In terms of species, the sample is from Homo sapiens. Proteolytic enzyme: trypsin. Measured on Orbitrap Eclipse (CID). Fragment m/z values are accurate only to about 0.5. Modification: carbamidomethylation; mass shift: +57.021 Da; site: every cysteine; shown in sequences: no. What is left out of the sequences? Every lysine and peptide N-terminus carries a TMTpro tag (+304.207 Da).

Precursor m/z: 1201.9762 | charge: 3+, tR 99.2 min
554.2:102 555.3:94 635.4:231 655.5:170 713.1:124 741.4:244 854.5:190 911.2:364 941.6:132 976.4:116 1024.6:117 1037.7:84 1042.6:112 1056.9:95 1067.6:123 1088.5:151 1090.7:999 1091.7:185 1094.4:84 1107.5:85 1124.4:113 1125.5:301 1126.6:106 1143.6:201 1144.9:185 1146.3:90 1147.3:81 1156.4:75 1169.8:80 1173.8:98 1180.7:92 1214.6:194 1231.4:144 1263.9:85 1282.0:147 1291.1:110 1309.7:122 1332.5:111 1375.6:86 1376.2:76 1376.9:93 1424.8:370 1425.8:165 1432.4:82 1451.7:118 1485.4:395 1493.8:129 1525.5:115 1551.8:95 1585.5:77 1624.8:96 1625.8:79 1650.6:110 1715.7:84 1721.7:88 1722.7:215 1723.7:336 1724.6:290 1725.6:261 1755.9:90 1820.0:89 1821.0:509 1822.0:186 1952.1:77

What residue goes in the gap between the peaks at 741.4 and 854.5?
The gap equals 113.1 and corresponds to leucine or isoleucine (L/I), which has a residue mass of 113.1.

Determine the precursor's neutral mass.
The neutral mass is 3602.907 Da, from (m/z − 1.00728) × 3.

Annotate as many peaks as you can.
635.4 y(5); 655.5 y(8)++; 713.1 y(9)++ or b(10)++; 741.4 b(3); 854.5 b(4); 911.2 y(13)++; 941.6 b(5); 1024.6 b(6)-H2O; 1042.6 b(6); 1067.6 y(6); 1090.7 b(17)++ or y(16)++; 1143.6 b(7); 1180.7 y(7); 1214.6 b(8); 1231.4 y(19)++; 1282.0 y(20)++; 1309.7 y(8); 1332.5 y(21)++; 1375.6 y(22)++; 1424.8 y(9) or b(10); 1432.4 y(23)++; 1485.4 b(21)++; 1525.5 y(24)++; 1624.8 y(11); 1625.8 y(11) isotope; 1715.7 b(25)++; 1821.0 y(13); 1822.0 y(13) isotope; 1952.1 y(14)

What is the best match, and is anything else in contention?
SYWLSTTAPLPMMPVAEDEIKPYISR
Confidence in the match: very strong, 99%

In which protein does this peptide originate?
Collagen alpha-2(IV) chain (COL4A2, P08572), residues 1564 to 1589.

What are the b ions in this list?
b3, b4, b5, b6, b7, b8, b21 and b25.

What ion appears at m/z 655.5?
That's y(8)++ at m/z 655.5, in other words the last 8 residues (EIKPYISR), charge 2+.

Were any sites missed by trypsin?
None present.